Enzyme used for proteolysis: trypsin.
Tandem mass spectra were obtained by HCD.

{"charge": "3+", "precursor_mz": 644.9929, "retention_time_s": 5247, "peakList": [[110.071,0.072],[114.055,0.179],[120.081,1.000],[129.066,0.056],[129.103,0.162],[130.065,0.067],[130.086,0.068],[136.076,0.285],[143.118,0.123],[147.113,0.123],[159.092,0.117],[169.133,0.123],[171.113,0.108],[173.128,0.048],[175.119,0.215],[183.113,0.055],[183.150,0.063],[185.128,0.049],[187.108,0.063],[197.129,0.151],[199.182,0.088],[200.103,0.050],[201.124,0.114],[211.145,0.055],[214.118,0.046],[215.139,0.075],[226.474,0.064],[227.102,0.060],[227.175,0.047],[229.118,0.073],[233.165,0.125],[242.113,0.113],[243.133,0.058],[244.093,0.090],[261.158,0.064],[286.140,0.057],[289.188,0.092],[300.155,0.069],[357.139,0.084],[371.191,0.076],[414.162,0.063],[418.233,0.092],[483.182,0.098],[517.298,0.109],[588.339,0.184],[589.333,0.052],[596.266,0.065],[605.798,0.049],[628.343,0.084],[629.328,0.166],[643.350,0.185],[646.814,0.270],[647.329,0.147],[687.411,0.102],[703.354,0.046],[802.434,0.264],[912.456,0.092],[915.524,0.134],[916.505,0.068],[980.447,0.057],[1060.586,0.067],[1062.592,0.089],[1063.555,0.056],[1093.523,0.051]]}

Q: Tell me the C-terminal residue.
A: The residue is lysine (K).

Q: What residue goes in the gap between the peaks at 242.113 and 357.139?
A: The peaks are 115.026 apart, matching aspartate (D) with residue mass 115.027.

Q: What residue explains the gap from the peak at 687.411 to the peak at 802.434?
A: Gap of 115.023 observed, consistent with residue mass 115.027 for aspartate (D).

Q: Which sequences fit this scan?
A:
- (ac)-AQDGSLEQFLDVAVEAAK	99%

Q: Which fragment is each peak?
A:
mz,ion
114.06,b1
120.08,immonium F
129.10,y1-H2O
130.09,y1-NH3
143.12,internal VA-CO
147.11,y1
171.11,internal VA
201.12,y2-NH3
214.12,a2
215.14,internal LE-CO
229.12,internal LD
233.17,internal FL-CO
242.11,b2
243.13,internal LE
244.09,internal QD
261.16,internal FL
286.14,internal DVA
289.19,y3
300.16,internal AVE
357.14,b3
371.19,internal LEQ
414.16,b4
418.23,y4
483.18,b5-H2O
517.30,y5
588.34,y6
596.27,b6-H2O
687.41,y7
802.43,y8
915.52,y9
1062.59,y10

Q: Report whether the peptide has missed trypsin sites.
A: None were missed.

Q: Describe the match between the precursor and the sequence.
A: From the calculated m/z, 644.9898, an error of +4.8 ppm follows.